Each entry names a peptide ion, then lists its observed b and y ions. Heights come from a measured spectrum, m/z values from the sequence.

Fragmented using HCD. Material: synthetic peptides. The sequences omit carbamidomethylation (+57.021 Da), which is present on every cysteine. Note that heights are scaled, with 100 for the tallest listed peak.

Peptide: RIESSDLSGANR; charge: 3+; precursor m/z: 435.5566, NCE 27
pic 175.119 intensité 3 y1
pic 180.603 intensité 1 y3^2
pic 209.114 intensité 1 y4^2
pic 252.630 intensité 8 y5^2
pic 270.192 intensité 2 b2
pic 289.162 intensité 4 y2
pic 309.172 intensité 1 y6^2
pic 344.667 intensité 1 b6^2
pic 360.199 intensité 11 y3
pic 399.235 intensité 7 b3
pic 401.209 intensité 1 b7^2
pic 417.220 intensité 54 y4
pic 444.725 intensité 5 b8^2
pic 486.267 intensité 7 b4
pic 504.252 intensité 73 y5
pic 573.299 intensité 6 b5
pic 617.337 intensité 6 y6
pic 688.326 intensité 100 b6
pic 732.363 intensité 1 y7
pic 801.410 intensité 17 b7
pic 888.442 intensité 1 b8
pic 945.464 intensité 1 b9

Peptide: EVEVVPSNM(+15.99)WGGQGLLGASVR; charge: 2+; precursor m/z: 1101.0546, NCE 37
pic 175.119 intensité 15 y1
pic 229.118 intensité 78 b2
pic 274.187 intensité 4 y2
pic 358.161 intensité 100 b3
pic 361.219 intensité 12 y3
pic 432.257 intensité 6 y4
pic 457.229 intensité 30 b4
pic 489.278 intensité 27 y5
pic 556.298 intensité 2 b5
pic 602.362 intensité 17 y6
pic 715.446 intensité 6 y7
pic 772.468 intensité 20 y8
pic 823.409 intensité 4 y16^2
pic 900.526 intensité 5 y9
pic 957.548 intensité 15 y10
pic 1014.569 intensité 45 y11
pic 1187.540 intensité 1 b10
pic 1200.648 intensité 26 y12
pic 1347.684 intensité 2 y13
pic 1461.727 intensité 1 y14
pic 1548.759 intensité 2 y15
pic 1645.812 intensité 11 y16

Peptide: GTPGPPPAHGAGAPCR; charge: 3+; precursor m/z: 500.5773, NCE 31
pic 159.076 intensité 8 b2
pic 175.119 intensité 3 y1
pic 413.193 intensité 15 y8^2
pic 432.202 intensité 10 y3
pic 448.711 intensité 3 y9^2
pic 497.238 intensité 18 y10^2
pic 503.239 intensité 3 y4
pic 545.764 intensité 87 y11^2
pic 560.261 intensité 15 y5
pic 594.291 intensité 100 y12^2
pic 622.801 intensité 98 y13^2
pic 631.298 intensité 8 y6
pic 671.328 intensité 31 y14^2
pic 688.320 intensité 38 y7
pic 896.416 intensité 3 y9
pic 993.468 intensité 20 y10
pic 1090.521 intensité 16 y11

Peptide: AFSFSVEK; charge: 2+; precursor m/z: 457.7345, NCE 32
pic 147.113 intensité 7 y1
pic 219.113 intensité 23 b2
pic 276.155 intensité 19 y2
pic 306.145 intensité 2 b3
pic 348.682 intensité 1 y6^2
pic 375.224 intensité 9 y3
pic 422.216 intensité 1 y7^2
pic 462.256 intensité 22 y4
pic 609.324 intensité 17 y5
pic 696.356 intensité 100 y6
pic 843.425 intensité 8 y7

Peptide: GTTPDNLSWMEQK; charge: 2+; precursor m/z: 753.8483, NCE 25
pic 147.113 intensité 11 y1
pic 275.171 intensité 4 y2
pic 404.214 intensité 5 y3
pic 535.254 intensité 7 y4
pic 624.290 intensité 100 y10^2
pic 674.814 intensité 28 y11^2
pic 721.334 intensité 8 y5
pic 808.366 intensité 23 y6
pic 921.450 intensité 8 y7
pic 1035.493 intensité 9 y8
pic 1150.520 intensité 9 y9
pic 1247.573 intensité 36 y10

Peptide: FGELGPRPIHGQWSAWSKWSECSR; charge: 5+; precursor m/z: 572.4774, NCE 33
pic 175.119 intensité 6 y1
pic 205.097 intensité 21 b2
pic 262.151 intensité 5 y2
pic 334.140 intensité 8 b3
pic 368.870 intensité 2 b10^3
pic 412.671 intensité 8 y6^2
pic 422.182 intensité 17 y3
pic 430.563 intensité 3 b12^3
pic 447.224 intensité 1 b4
pic 476.719 intensité 15 y7^2
pic 484.272 intensité 2 b9^2
pic 520.235 intensité 13 y8^2
pic 545.279 intensité 1 b15^3
pic 551.224 intensité 20 y4
pic 552.801 intensité 3 b10^2
pic 581.312 intensité 5 b11^2
pic 613.275 intensité 13 y9^2
pic 631.281 intensité 4 y15^3
pic 638.256 intensité 100 y5
pic 645.341 intensité 10 b12^2
pic 648.793 intensité 12 y10^2
pic 692.309 intensité 21 y11^2
pic 738.381 intensité 5 b13^2
pic 757.399 intensité 3 b7
pic 781.897 intensité 5 b14^2
pic 785.349 intensité 16 y12^2
pic 785.711 intensité 4 y19^3
pic 804.719 intensité 15 y20^3
pic 817.415 intensité 7 b15^2
pic 824.336 intensité 86 y6
pic 842.413 intensité 8 y21^3
pic 877.889 intensité 13 y14^2
pic 952.431 intensité 10 y7
pic 967.536 intensité 4 b9
pic 1039.463 intensité 13 y8
pic 1225.542 intensité 4 y9
pic 1383.611 intensité 2 y11

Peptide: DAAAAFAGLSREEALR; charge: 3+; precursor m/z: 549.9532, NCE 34
pic 175.119 intensité 22 y1
pic 187.071 intensité 96 b2
pic 258.108 intensité 60 b3
pic 288.203 intensité 1 y2
pic 329.146 intensité 17 b4
pic 359.240 intensité 9 y3
pic 387.217 intensité 2 y6^2
pic 400.183 intensité 5 b5
pic 430.733 intensité 3 y7^2
pic 487.275 intensité 2 y8^2
pic 488.283 intensité 4 y4
pic 515.786 intensité 22 y9^2
pic 547.251 intensité 1 b6
pic 551.304 intensité 38 y10^2
pic 617.325 intensité 3 y5
pic 624.838 intensité 69 y11^2
pic 660.357 intensité 100 y12^2
pic 695.875 intensité 95 y13^2
pic 731.394 intensité 69 y14^2
pic 766.913 intensité 1 y15^2
pic 860.458 intensité 1 y7
pic 1030.564 intensité 1 y9
pic 1101.601 intensité 1 y10

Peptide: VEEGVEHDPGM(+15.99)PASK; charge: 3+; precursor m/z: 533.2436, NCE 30
pic 147.113 intensité 17 y1
pic 229.118 intensité 53 b2
pic 234.145 intensité 10 y2
pic 352.176 intensité 6 y7^2
pic 358.161 intensité 3 b3
pic 402.235 intensité 23 y4
pic 415.182 intensité 4 b4
pic 448.193 intensité 3 b8^2
pic 478.219 intensité 14 y9^2
pic 542.740 intensité 7 y10^2
pic 592.274 intensité 4 y11^2
pic 606.292 intensité 4 y6
pic 620.785 intensité 31 y12^2
pic 685.306 intensité 100 y13^2
pic 703.344 intensité 39 y7
pic 749.828 intensité 63 y14^2
pic 818.371 intensité 8 y8
pic 955.430 intensité 4 y9

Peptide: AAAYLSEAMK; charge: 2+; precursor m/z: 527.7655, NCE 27
pic 143.081 intensité 75 b2
pic 147.113 intensité 9 y1
pic 214.119 intensité 44 b3
pic 278.153 intensité 5 y2
pic 283.136 intensité 1 y5^2
pic 339.678 intensité 3 y6^2
pic 349.190 intensité 25 y3
pic 377.182 intensité 11 b4
pic 421.210 intensité 9 y7^2
pic 456.728 intensité 6 y8^2
pic 478.233 intensité 7 y4
pic 490.266 intensité 4 b5
pic 492.247 intensité 3 y9^2
pic 565.265 intensité 63 y5
pic 577.298 intensité 1 b6
pic 678.349 intensité 100 y6
pic 706.341 intensité 1 b7
pic 777.378 intensité 1 b8
pic 841.412 intensité 79 y7
pic 912.450 intensité 93 y8
pic 983.487 intensité 9 y9

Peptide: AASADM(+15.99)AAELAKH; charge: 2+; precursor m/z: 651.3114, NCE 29
pic 143.081 intensité 12 b2
pic 156.077 intensité 100 y1
pic 230.114 intensité 15 b3
pic 284.172 intensité 10 y2
pic 301.151 intensité 4 b4
pic 355.209 intensité 8 y3
pic 416.178 intensité 7 b5
pic 443.726 intensité 5 y8^2
pic 468.293 intensité 6 y4
pic 501.240 intensité 9 y9^2
pic 536.758 intensité 13 y10^2
pic 580.274 intensité 30 y11^2
pic 597.336 intensité 8 y5
pic 615.793 intensité 10 y12^2
pic 668.373 intensité 15 y6
pic 739.410 intensité 14 y7
pic 834.330 intensité 4 b9
pic 886.445 intensité 12 y8
pic 947.414 intensité 4 b10
pic 1001.472 intensité 18 y9
pic 1018.451 intensité 4 b11
pic 1159.541 intensité 5 y11

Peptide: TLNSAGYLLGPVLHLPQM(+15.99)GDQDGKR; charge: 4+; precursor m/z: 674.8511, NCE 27
pic 159.092 intensité 8 y4^3
pic 175.119 intensité 7 y1
pic 215.139 intensité 12 b2
pic 329.182 intensité 13 b3
pic 360.235 intensité 5 y3
pic 416.214 intensité 8 b4
pic 461.706 intensité 2 y8^2
pic 487.251 intensité 9 b5
pic 537.275 intensité 2 y14^3
pic 544.273 intensité 3 b6
pic 569.626 intensité 22 y15^3
pic 574.262 intensité 12 y10^2
pic 588.633 intensité 31 y16^3
pic 603.321 intensité 6 y5
pic 626.328 intensité 37 y17^3
pic 630.804 intensité 5 y11^2
pic 664.023 intensité 18 y18^3
pic 699.333 intensité 12 y12^2
pic 718.377 intensité 13 y19^3
pic 737.384 intensité 17 y20^3
pic 755.875 intensité 6 y13^2
pic 761.063 intensité 14 y21^3
pic 775.369 intensité 3 y7
pic 790.074 intensité 25 y22^3
pic 805.409 intensité 7 y14^2
pic 820.420 intensité 7 b8
pic 828.088 intensité 5 y23^3
pic 853.936 intensité 47 y15^2
pic 882.446 intensité 100 y16^2
pic 938.989 intensité 51 y17^2
pic 995.531 intensité 13 y18^2
pic 1147.516 intensité 7 y10

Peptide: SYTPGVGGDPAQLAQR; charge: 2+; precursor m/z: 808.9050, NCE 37
pic 175.119 intensité 7 y1
pic 251.103 intensité 15 b2
pic 303.178 intensité 3 y2
pic 352.150 intensité 4 b3
pic 374.215 intensité 6 y3
pic 449.741 intensité 1 y8^2
pic 487.299 intensité 6 y4
pic 506.225 intensité 1 b5
pic 556.296 intensité 1 y11^2
pic 584.807 intensité 1 y12^2
pic 605.293 intensité 1 b6
pic 615.357 intensité 4 y5
pic 633.333 intensité 8 y13^2
pic 683.857 intensité 1 y14^2
pic 686.394 intensité 2 y6
pic 783.447 intensité 100 y7
pic 898.474 intensité 3 y8
pic 955.496 intensité 5 y9
pic 1012.517 intensité 25 y10
pic 1111.585 intensité 5 y11
pic 1168.607 intensité 9 y12
pic 1265.660 intensité 11 y13
pic 1366.707 intensité 1 y14

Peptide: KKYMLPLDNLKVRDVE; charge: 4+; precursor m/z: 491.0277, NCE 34
pic 129.102 intensité 26 b2^2
pic 148.060 intensité 12 y1
pic 247.129 intensité 2 y2
pic 257.197 intensité 8 b2
pic 276.154 intensité 2 b4^2
pic 309.166 intensité 1 y5^2
pic 332.696 intensité 8 b5^2
pic 362.156 intensité 1 y3
pic 373.214 intensité 3 y6^2
pic 381.223 intensité 2 b6^2
pic 400.891 intensité 1 y10^3
pic 420.261 intensité 2 b3
pic 429.756 intensité 2 y7^2
pic 433.242 intensité 54 y11^3
pic 437.765 intensité 1 b7^2
pic 470.937 intensité 1 y12^3
pic 486.777 intensité 12 y8^2
pic 495.278 intensité 1 b8^2
pic 518.257 intensité 9 y4
pic 544.291 intensité 20 y9^2
pic 551.301 intensité 9 b4
pic 552.299 intensité 3 b9^2
pic 572.327 intensité 1 b14^3
pic 600.833 intensité 24 y10^2
pic 608.842 intensité 1 b10^2
pic 611.669 intensité 1 y15^3
pic 617.325 intensité 14 y5
pic 649.359 intensité 100 y11^2
pic 664.385 intensité 6 b5
pic 705.901 intensité 3 y12^2
pic 745.420 intensité 12 y6
pic 858.504 intensité 3 y7
pic 972.547 intensité 3 y8
pic 1087.574 intensité 1 y9

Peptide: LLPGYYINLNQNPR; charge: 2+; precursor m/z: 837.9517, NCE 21
pic 175.119 intensité 1 y1
pic 227.175 intensité 1 b2
pic 272.172 intensité 1 y2
pic 324.228 intensité 1 b3
pic 381.250 intensité 1 b4
pic 386.215 intensité 1 y3
pic 514.273 intensité 1 y4
pic 544.313 intensité 1 b5
pic 566.299 intensité 1 y9^2
pic 628.316 intensité 2 y5
pic 647.831 intensité 1 y10^2
pic 707.376 intensité 1 b6
pic 724.868 intensité 100 y12^2
pic 741.400 intensité 1 y6
pic 781.410 intensité 2 y13^2
pic 820.460 intensité 1 b7
pic 855.443 intensité 3 y7
pic 934.503 intensité 1 b8
pic 968.527 intensité 2 y8
pic 1047.587 intensité 1 b9
pic 1131.591 intensité 3 y9
pic 1161.630 intensité 1 b10
pic 1289.689 intensité 1 b11
pic 1294.654 intensité 1 y10
pic 1351.675 intensité 1 y11
pic 1403.732 intensité 1 b12
pic 1448.728 intensité 3 y12